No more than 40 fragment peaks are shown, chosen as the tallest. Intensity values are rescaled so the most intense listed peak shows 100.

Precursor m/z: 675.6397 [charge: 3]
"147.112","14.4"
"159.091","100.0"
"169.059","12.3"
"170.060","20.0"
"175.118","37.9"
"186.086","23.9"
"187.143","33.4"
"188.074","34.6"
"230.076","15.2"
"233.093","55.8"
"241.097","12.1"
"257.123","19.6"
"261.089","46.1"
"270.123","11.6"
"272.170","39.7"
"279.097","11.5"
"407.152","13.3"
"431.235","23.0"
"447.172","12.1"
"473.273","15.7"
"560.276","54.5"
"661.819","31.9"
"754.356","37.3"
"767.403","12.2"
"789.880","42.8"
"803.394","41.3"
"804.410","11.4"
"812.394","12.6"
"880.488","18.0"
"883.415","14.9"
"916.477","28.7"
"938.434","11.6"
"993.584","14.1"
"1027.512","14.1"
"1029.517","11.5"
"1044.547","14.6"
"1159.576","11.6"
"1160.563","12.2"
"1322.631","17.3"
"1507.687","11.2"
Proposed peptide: MEWAGQYDQLKDEQQR
P(correct): 99%
Molecular formula: C86H129N25O30S; Intensity explained: 68%; Bond coverage: 11 of 15
Fragment ions:
immonium W: 159.091
y1: 175.118
internal GQ: 186.086
a2: 233.093
internal QQ: 257.123
b2: 261.089
internal YD: 279.097
internal QYD: 407.152
y3: 431.235
b3: 447.172
y4: 560.276
y10++: 661.819
y12++: 754.356
y13++: 789.880
y6: 803.394
y7: 916.477
y15-H2O++: 938.434
y8-NH3: 1027.512
y8: 1044.547
y9: 1159.576
y10: 1322.631
y12: 1507.687

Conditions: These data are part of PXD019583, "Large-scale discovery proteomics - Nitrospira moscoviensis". Sample source (organism): Nitrospira moscoviensis. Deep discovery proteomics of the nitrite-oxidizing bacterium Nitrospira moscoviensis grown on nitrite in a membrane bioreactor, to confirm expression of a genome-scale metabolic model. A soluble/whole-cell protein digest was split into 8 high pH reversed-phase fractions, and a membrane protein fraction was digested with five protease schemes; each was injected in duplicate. Sample conditions: run type: fraction series; strain: M-1; genome: NZ_CP011801.1; material: cells; medium: NOB mineral salts medium with nitrite; setting: membrane bioreactor, steady state; extract: soluble protein fraction, high pH reversed-phase fractionated; fraction: high pH fraction 3. The peptides result from digestion with trypsin. Instrument: Q Exactive.